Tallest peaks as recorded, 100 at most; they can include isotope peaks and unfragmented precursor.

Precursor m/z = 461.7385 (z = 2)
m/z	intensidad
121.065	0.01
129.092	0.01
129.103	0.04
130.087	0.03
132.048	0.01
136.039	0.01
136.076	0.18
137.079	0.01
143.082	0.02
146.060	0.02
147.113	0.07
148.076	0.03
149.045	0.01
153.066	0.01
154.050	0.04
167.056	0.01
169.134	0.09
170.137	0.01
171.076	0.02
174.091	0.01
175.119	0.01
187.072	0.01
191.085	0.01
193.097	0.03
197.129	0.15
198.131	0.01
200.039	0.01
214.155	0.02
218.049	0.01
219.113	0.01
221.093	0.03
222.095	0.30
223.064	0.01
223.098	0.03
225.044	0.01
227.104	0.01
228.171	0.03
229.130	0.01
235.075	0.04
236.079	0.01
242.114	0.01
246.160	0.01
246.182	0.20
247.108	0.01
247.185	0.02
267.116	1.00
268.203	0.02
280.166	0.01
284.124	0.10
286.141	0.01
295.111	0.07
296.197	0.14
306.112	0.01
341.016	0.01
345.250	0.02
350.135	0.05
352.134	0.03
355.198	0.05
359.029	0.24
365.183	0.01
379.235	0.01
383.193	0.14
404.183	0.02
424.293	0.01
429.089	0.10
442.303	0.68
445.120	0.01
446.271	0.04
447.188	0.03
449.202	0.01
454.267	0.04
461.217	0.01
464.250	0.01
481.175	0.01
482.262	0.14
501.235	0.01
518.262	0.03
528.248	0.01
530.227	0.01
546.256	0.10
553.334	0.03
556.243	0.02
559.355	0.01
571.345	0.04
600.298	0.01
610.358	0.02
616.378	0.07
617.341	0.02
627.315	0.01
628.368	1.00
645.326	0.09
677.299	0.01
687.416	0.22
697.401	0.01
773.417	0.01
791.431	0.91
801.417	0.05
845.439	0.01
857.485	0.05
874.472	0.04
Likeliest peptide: MYGEPVVK
Reliability: 99%
Other candidates: nothing close
PTMs: none
Formula: C42H67N9O12S
Calculated monoisotopic mass: 921.4630 Da
Explained intensity: 71%
Observed mass: 921.462 Da
Residues the ladder does not order: none
Ions assigned: 628.368 y6; 267.116 a2; 791.431 y7; 442.303 y4; 246.182 y2; 136.076 imm(Y); 197.129 internal-PV; 296.197 internal-PVV; 383.193 internal-GEPV; 284.124 internal-GEP; 169.134 internal-PV-CO; 147.113 y1; 295.111 b2; 350.135 internal-YGE; 129.103 y1-H2O; 571.345 y5; 553.334 y5-H2O; 352.134 b3; 228.171 y2-H2O; 221.093 internal-YG; 130.087 y1-NH3; 447.188 internal-YGEP; 193.097 internal-YG-CO; 345.250 y3; 247.185 y2 iso1; 610.358 y6-H2O; 187.072 internal-GE; 773.417 y7-H2O; 227.104 internal-EP; 424.293 y4-H2O; 137.079 imm(Y) iso1; 481.175 b4; 198.131 internal-PV iso1; 170.137 internal-PV-CO iso1; 677.299 b6

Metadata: The study's record names Spodoptera frugiperda and Trichoplusia ni. Conditions of this sample: strain: High Five; material: cells; extract: tryptic peptides, high pH reversed-phase prefractionated; method: MaxQuant Andromeda peak list, HCD FTMS. For digestion, trypsin was used. These are deconvoluted peaks, so an ion of higher charge, the precursor included, can appear at its 1+ m/z.